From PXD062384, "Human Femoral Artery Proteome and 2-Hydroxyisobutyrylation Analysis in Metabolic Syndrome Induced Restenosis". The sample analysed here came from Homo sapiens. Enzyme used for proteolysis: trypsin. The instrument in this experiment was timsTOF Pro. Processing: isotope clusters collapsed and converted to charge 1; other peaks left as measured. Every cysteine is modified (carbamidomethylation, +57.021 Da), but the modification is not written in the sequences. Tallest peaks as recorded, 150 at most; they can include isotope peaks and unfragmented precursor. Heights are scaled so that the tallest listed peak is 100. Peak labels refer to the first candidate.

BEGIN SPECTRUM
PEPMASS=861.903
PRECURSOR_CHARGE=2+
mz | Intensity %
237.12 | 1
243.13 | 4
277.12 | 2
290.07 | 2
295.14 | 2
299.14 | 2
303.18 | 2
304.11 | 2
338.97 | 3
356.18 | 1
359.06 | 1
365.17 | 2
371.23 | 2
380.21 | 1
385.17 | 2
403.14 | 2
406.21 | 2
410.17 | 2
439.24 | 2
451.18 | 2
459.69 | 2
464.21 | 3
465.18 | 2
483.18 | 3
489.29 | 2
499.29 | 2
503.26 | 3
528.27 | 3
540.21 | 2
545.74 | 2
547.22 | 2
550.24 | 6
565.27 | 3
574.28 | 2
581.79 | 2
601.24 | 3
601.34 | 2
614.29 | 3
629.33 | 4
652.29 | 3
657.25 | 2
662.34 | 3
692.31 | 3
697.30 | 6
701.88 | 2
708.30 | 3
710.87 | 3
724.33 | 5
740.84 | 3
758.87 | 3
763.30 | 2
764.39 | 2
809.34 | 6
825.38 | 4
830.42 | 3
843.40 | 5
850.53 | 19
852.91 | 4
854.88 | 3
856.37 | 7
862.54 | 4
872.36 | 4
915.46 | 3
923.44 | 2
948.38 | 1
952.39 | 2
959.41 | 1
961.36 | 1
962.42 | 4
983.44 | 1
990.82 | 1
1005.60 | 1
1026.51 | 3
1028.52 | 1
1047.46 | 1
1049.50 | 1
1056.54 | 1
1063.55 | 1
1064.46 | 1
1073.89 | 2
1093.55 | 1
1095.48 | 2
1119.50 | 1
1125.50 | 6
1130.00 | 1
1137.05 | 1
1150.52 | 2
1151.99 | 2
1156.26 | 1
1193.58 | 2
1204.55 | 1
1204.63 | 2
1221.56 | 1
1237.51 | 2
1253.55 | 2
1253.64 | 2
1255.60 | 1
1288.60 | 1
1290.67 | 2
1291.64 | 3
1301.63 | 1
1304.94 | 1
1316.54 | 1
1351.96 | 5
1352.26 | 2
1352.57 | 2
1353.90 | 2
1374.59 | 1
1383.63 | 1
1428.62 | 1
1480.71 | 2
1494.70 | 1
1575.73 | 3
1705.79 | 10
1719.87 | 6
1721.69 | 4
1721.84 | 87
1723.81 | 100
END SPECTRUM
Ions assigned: y8 at 1125.50; y5 at 697.30; y4 at 550.24; y6 at 825.38; b2 at 243.13; p-H2O(2+) at 852.91; y7 at 962.42; y11(2+) at 740.84; b8 at 1026.51; y12-H2O at 1575.73; y9 at 1253.55; y11 at 1480.71; b10 at 1301.63
ID: ELVQQYHQFQCSR - strong
PTMs: only the fixed ones | Theoretical neutral mass: 1721.7944 Da | Explained intensity: 10% | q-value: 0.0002 | Protein match: BRISC and BRCA1-A complex member 2 (BABAM2, Q9NXR7) | Position in protein: 119-131 | Residues whose order the peaks leave open: E1-L2, V3-Q4, C11-R13